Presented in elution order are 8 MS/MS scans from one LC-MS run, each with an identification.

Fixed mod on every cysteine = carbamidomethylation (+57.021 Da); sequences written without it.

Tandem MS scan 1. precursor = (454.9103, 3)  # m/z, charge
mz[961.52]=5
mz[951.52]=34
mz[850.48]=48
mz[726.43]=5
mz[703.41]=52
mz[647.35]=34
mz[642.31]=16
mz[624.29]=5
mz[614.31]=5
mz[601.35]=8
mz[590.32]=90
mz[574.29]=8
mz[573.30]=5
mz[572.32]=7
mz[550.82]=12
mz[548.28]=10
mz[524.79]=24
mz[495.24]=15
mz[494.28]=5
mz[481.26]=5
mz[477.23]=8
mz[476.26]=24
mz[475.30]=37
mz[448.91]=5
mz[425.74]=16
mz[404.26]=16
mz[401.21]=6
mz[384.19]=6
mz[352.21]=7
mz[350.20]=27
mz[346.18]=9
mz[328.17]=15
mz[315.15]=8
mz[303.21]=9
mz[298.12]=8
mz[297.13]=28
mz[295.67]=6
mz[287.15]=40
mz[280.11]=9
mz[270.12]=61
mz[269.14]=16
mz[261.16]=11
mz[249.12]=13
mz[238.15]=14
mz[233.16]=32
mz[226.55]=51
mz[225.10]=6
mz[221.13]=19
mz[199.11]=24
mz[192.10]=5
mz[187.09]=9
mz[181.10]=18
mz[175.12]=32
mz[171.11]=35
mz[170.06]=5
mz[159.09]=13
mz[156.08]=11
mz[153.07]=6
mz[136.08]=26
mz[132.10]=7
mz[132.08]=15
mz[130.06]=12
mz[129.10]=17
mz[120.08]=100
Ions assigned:
- Imm-F, 120.08
- y5, 590.32
- y6, 703.41
- y7, 850.48
- a2, 287.15
- y4, 475.30
- int(PT-28), 171.11
- y8, 951.52
- y1, 175.12
- int(FL-28), 233.16
- b2-18, 297.13
- y9^3, 350.20
- y9^2, 524.79
- y8^2, 476.26
- int(PT), 199.11
- int(TF-28), 221.13
- int(PT-18), 181.10
- b5-18, 642.31
- y3, 404.26
- y7^2, 425.74
- b4-18, 495.24
- int(PTF-18), 328.17
- y4^2, 238.15
- Imm-W, 159.09
- int(TF), 249.12
- int(FL), 261.16
- int(PTF), 346.18
- y2, 303.21
- int(PTFLD), 574.29
- b2-17, 298.12
- b2, 315.15
- y6^2, 352.21
- y5-18, 572.32
- y5^2, 295.67
- p-18^3, 448.91
- y5-17, 573.30
Interpretation: QWPTFLDATKR
Conf.: confident, 99%
Not ruled out: -
Elemental formula: C63H95N17O17
Calculated monoisotopic mass: 1361.7092 Da
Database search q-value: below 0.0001
Taxon: Fervidobacterium pennivorans

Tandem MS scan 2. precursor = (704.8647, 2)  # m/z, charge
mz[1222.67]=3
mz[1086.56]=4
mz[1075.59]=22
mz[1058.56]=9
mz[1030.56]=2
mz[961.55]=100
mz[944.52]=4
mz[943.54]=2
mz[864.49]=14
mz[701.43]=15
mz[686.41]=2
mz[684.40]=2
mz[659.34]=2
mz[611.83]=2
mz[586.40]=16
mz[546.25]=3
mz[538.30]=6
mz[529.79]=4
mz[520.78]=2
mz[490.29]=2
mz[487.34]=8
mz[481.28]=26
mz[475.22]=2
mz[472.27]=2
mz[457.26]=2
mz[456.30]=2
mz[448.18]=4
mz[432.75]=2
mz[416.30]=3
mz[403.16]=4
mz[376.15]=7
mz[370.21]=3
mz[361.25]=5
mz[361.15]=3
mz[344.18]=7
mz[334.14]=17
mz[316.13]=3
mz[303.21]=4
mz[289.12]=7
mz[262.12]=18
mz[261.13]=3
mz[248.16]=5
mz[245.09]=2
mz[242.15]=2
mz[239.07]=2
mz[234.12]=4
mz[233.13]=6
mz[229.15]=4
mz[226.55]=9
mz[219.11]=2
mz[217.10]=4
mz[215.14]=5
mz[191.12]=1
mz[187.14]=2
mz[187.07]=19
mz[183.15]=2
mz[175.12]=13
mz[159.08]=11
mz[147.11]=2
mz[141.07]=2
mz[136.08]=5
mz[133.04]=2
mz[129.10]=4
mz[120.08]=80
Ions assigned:
- y8, 961.55
- Imm-F, 120.08
- y8^2, 481.28
- y9, 1075.59
- b2, 187.07
- int(FN), 262.12
- b3, 334.14
- y5, 586.40
- y6, 701.43
- y7, 864.49
- y1, 175.12
- a2, 159.08
- y9-17, 1058.56
- y4, 487.34
- int(PYD), 376.15
- int(PY-28), 233.13
- y9^2, 538.30
- Imm-Y, 136.08
- y8-17, 944.52
- y9-17^2, 529.79
- y2, 303.21
- b4, 448.18
- int(FN-28), 234.12
- y10, 1222.67
- int(PY), 261.13
- int(PYDVA), 546.25
- y3, 416.30
- b3-18, 316.13
- int(PYDV), 475.22
- y8-18^2, 472.27
- y7^2, 432.75
- y10^2, 611.83
- int(AF), 219.11
- y8-18, 943.54
- int(PYDVAI), 659.34
- y6-17, 684.40
- int(AF-28), 191.12
Interpretation: DAFNPYDVAIKR
Conf.: confident, 99%
Not ruled out: -
Elemental formula: C64H97N17O19
Calculated monoisotopic mass: 1407.7147 Da
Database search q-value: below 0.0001
Taxon: Fervidobacterium pennivorans

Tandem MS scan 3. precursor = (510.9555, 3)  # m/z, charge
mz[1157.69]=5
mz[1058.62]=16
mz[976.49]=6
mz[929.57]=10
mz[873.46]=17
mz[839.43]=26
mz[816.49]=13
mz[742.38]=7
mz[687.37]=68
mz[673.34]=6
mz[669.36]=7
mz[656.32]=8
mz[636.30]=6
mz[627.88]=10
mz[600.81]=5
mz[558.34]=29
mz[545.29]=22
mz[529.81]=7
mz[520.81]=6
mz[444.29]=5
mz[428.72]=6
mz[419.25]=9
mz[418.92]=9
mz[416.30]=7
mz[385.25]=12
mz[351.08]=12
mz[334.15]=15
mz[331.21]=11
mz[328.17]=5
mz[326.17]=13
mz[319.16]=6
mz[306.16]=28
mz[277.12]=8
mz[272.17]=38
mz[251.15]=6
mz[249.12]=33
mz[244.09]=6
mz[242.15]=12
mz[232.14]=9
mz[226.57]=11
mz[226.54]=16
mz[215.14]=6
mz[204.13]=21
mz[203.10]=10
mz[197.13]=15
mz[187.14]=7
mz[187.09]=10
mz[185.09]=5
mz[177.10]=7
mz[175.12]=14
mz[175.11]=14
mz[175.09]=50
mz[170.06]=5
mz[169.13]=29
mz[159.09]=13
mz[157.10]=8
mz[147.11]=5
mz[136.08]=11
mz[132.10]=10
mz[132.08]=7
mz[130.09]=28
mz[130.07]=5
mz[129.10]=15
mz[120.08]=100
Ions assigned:
- Imm-F, 120.08
- a2, 249.12
- y9, 1058.62
- y1, 175.12
- int(EPV), 326.17
- y7, 816.49
- y8, 929.57
- y11^2, 627.88
- y11^3 M+1, 419.25
- y11^3, 418.92
- b2, 277.12
- y9^2, 529.81
- y3, 416.30
- y9-18^2, 520.81
- y10, 1157.69
Interpretation: FEPVELEGTIIKR
Conf.: probable, 90%
Not ruled out: -
Elemental formula: C70H115N17O21
Calculated monoisotopic mass: 1529.8453 Da
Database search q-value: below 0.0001
Taxon: Fervidobacterium pennivorans

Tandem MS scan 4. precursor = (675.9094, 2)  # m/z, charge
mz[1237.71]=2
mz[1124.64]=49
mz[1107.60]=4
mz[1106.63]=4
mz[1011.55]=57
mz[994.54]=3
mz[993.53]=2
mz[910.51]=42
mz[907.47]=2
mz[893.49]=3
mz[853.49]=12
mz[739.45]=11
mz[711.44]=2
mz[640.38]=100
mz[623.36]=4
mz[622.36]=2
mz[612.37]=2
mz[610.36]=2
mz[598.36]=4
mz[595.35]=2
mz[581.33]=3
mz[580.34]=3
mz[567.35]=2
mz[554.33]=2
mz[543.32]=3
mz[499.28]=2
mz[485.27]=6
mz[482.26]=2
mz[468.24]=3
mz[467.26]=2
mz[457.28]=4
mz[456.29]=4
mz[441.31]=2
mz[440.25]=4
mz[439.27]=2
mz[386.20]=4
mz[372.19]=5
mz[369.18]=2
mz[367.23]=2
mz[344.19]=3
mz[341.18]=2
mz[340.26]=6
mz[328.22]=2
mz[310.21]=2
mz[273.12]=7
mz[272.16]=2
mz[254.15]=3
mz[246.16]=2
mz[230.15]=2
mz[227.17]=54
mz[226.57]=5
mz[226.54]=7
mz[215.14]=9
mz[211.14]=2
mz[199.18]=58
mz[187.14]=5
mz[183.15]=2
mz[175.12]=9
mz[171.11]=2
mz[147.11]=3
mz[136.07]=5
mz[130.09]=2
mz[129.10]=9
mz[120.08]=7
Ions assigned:
- y6, 640.38
- a2, 199.18
- y10, 1011.55
- b2, 227.17
- y11, 1124.64
- y9, 910.51
- y8, 853.49
- y7, 739.45
- y1, 175.12
- int(LT), 215.14
- int(TGN), 273.12
- b3, 340.26
- int(TGNV), 372.19
- int(LT-28), 187.14
- int(LTGN), 386.20
- y11-18, 1106.63
- y4, 456.29
- y6-17, 623.36
- y10-17, 994.54
- y5, 543.32
- int(LTG-18), 254.15
- y9-17, 893.49
- b7, 711.44
- y2, 246.16
- y6-18, 622.36
- y4-17, 439.27
- b6, 612.37
- y12, 1237.71
- int(PI-28), 183.15
- b4, 441.31
- y10-18, 993.53
- int(ILT-18), 310.21
- int(ILT), 328.22
- b6-17, 595.35
- int(LTG), 272.16
- y12-18^2, 610.36
- int(PI), 211.14
Interpretation: IILTGNVPSPIAR
Conf.: confident, 99%
Not ruled out: -
Elemental formula: C61H107N17O17
Calculated monoisotopic mass: 1349.8031 Da
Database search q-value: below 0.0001
Taxon: Fervidobacterium pennivorans

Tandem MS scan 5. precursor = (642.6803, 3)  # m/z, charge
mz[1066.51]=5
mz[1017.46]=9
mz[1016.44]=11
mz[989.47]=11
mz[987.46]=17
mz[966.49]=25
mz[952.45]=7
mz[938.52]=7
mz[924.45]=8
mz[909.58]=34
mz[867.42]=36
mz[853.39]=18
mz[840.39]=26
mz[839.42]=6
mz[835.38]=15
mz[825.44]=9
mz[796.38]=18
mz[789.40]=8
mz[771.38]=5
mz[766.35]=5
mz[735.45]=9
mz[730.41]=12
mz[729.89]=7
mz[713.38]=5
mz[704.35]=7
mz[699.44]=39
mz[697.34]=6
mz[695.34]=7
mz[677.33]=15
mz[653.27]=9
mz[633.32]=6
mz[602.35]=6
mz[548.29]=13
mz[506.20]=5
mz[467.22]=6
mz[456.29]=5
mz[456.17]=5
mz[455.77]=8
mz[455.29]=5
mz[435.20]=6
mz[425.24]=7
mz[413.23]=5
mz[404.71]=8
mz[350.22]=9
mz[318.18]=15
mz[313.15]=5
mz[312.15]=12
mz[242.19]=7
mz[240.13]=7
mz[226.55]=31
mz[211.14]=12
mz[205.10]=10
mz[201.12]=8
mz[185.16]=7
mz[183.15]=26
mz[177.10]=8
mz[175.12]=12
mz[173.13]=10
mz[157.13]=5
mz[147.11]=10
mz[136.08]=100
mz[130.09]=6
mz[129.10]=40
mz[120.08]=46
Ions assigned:
- Imm-Y, 136.08
- Imm-F, 120.08
- y1-18, 129.10
- y6, 699.44
- y8, 909.58
- b7, 853.39
- b7-18, 835.38
- int(PDV), 312.15
- b8, 1016.44
- y1, 147.11
- b5, 653.27
- y6^2, 350.22
- int(LPDV), 425.24
- b8-64, 952.45
- y1-17, 130.09
- b6, 766.35
- y8^2, 455.29
- b4, 506.20
Interpretation: SRM(ox)DFLSYPLPDVLKK picked at isotope +1
Conf.: probable, 85%
Not ruled out: -
Elemental formula: C88H141N21O25S
Calculated monoisotopic mass: 1924.0128 Da
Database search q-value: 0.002
Taxon: Fervidobacterium pennivorans

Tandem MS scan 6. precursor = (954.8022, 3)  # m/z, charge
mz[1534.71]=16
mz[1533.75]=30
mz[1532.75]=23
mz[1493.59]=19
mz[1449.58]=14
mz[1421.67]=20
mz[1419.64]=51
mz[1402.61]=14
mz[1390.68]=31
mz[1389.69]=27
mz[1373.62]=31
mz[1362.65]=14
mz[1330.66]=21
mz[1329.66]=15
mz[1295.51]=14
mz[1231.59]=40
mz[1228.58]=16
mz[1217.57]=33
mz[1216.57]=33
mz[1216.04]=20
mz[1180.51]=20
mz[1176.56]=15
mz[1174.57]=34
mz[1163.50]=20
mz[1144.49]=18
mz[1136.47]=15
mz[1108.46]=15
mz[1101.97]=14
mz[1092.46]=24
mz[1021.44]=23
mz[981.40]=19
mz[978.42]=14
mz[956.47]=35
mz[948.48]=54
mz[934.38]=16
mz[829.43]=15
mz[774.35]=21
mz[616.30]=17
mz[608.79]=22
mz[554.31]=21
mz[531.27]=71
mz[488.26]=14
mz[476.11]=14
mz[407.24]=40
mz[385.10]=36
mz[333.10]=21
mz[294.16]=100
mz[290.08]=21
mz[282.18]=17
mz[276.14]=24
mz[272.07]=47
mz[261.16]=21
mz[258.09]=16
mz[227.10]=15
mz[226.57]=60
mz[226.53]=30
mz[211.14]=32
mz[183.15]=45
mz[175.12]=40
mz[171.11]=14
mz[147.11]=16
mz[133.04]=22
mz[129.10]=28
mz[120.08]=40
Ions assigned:
- b3, 294.16
- y8, 948.48
- y13, 1419.64
- Imm-F, 120.08
- b4, 407.24
- y11, 1231.59
- y10, 1174.57
- b11 M+1, 1217.57
- b11, 1216.57
- y14 M+1, 1533.75
- a2, 129.10
- b3-18, 276.14
- y14, 1532.75
- b11^2, 608.79
- b12 M+1, 1330.66
- b5, 554.31
- y2, 261.16
- y11^2, 616.30
- y1, 147.11
- b7, 829.43
- b12, 1329.66
- y13-17, 1402.61
- y12, 1362.65
Interpretation: GVHIFFQSENGIIGMGPEPEKGFENK picked at isotope +1
Conf.: confident, 98%
Not ruled out: -
Elemental formula: C129H193N33O39S
Calculated monoisotopic mass: 2860.3854 Da
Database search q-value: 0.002
Taxon: Fervidobacterium pennivorans

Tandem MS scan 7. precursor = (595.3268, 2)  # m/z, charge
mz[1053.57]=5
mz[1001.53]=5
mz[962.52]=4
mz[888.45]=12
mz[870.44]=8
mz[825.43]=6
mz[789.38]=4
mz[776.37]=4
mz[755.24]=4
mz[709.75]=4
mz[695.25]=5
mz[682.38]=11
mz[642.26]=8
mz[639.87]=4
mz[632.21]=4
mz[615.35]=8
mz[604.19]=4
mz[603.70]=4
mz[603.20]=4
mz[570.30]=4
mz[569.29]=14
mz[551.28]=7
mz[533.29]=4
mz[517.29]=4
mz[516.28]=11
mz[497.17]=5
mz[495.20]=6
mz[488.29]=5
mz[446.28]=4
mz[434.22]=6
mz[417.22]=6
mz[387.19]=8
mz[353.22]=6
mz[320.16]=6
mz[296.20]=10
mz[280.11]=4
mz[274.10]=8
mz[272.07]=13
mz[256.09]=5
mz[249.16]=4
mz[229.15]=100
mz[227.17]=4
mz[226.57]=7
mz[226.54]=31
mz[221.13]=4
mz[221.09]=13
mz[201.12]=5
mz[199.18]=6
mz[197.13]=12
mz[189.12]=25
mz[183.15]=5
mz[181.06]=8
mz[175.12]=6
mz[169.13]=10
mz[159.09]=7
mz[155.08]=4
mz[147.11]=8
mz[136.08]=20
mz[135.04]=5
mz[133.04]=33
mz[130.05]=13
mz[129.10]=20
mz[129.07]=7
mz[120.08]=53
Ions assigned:
- y2, 189.12
- Imm-Y, 136.08
- b2, 221.09
- b9, 888.45
- b5, 516.28
- b9-18, 870.44
- b6, 615.35
- b4, 417.22
- b3, 320.16
- a5, 488.29
- b10, 1001.53
Interpretation: YGVPVVGSEIIG
Conf.: confident, 99%
Not ruled out: -
Elemental formula: C55H88N12O17
Calculated monoisotopic mass: 1188.6390 Da
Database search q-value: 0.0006
Taxon: Fervidobacterium pennivorans

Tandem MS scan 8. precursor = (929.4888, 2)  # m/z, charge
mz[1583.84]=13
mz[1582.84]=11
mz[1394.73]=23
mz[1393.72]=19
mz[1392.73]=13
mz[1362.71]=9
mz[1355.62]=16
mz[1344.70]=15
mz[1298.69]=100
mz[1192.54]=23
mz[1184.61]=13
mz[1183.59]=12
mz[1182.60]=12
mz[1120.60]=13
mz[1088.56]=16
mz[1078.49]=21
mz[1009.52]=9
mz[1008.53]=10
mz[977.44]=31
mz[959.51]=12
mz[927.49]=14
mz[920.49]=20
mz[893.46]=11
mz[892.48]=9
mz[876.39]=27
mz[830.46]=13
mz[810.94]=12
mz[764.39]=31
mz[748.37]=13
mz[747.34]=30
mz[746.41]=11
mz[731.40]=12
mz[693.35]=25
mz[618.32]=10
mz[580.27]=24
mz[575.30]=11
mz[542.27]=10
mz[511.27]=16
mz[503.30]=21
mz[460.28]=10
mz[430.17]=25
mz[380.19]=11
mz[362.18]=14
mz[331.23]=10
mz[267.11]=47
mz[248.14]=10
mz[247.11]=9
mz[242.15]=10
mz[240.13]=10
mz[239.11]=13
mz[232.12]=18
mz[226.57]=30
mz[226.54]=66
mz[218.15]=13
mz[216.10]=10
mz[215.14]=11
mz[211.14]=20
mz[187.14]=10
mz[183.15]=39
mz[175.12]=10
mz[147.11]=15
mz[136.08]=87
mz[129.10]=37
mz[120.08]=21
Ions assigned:
- y12, 1298.69
- b5-17, 430.17
- y13-17, 1394.73
- Imm-F, 120.08
- y5, 503.30
- p-18^2, 920.49
- y10, 1088.56
- y11-17, 1184.61
- y8, 830.46
- y16 M+1, 1583.84
- y7, 731.40
- y9, 959.51
- y16, 1582.84
- y1, 175.12
- y6, 618.32
- b6-18, 542.27
- a2, 248.14
Interpretation: QFGGGLPLEEVIDTGVAR
Conf.: confident, 99%
Not ruled out: -
Elemental formula: C82H132N22O27
Calculated monoisotopic mass: 1856.9632 Da
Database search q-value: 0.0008
Taxon: Fervidobacterium pennivorans

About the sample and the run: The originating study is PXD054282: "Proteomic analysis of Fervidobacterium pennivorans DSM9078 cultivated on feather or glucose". Organism of origin: Fervidobacterium pennivorans DSM 9078. Digestion was done with trypsin. Measured on Orbitrap Exploris 480.